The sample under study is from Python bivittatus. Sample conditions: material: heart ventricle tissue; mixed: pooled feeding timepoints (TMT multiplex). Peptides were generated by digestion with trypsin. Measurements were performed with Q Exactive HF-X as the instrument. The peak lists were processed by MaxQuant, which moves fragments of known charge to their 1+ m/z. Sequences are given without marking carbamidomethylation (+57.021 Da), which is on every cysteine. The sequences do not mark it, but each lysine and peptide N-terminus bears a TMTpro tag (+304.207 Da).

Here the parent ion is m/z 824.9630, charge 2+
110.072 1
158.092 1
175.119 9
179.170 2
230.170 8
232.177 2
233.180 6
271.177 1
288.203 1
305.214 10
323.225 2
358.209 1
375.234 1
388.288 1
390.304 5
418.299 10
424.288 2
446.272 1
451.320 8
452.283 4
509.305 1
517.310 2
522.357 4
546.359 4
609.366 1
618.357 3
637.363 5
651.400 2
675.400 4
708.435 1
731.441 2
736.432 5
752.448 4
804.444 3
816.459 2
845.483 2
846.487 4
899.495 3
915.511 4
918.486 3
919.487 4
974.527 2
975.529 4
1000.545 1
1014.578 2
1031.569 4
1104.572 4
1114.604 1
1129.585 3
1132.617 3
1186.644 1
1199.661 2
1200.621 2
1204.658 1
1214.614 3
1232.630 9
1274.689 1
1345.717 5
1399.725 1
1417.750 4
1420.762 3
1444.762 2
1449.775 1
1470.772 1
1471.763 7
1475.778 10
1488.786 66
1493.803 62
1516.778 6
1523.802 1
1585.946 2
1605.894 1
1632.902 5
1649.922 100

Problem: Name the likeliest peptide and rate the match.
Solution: LQEENITAASLR
Confidence: 99%
Other contenders: none found

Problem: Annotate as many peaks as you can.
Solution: y1 175.119 | y2 288.203 | y3 375.234 | y4 446.272 | y5 517.310 | y6 618.357 | y7 731.441 | y8 845.483 | y9 974.527 | b1 418.299 | b2 546.359 | b3 675.400 | b4 804.444 | b5 918.486 | b6 1031.569 | b7 1132.617 | b9 1274.689 | y1-NH3 158.092 | y2-NH3 271.177 | y3-NH3 358.209 | b7-H2O 1114.604 | a1 390.304 | whole tag 305.214